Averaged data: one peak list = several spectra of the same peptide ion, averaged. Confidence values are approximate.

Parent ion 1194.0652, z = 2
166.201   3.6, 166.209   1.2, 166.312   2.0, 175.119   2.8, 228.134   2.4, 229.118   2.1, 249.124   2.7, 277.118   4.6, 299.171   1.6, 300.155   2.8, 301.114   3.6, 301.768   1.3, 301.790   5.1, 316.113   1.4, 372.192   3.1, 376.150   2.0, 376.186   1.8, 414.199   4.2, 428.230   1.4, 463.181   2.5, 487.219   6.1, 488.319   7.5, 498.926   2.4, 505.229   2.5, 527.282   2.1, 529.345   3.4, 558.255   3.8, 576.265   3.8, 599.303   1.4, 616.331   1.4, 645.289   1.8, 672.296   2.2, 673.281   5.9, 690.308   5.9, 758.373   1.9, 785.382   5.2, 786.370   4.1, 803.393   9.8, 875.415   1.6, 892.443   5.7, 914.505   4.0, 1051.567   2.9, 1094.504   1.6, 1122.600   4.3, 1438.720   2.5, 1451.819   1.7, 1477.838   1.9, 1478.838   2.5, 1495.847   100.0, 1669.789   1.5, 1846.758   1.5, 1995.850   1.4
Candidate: LSPYDAAC[Carbamidomethyl]AGC[Carbamidomethyl]VAHGAAADVLAAR
How sure: high, 90%
Next best: none in contention
PTMs: carbamidomethylation on C8 and carbamidomethylation on C11
Intensity explained: 11%
Bonds covered: 8 of 23
Taxon: Escherichia coli
Ions assigned:
175.119 → y1
529.345 → y5
558.255 → b5-H2O
576.265 → b5
914.505 → y10
1051.567 → y11
1122.600 → y12
1438.720 → y15
1669.789 → y17

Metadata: The sample was sourced from Escherichia coli. Fragmentation used: HCD.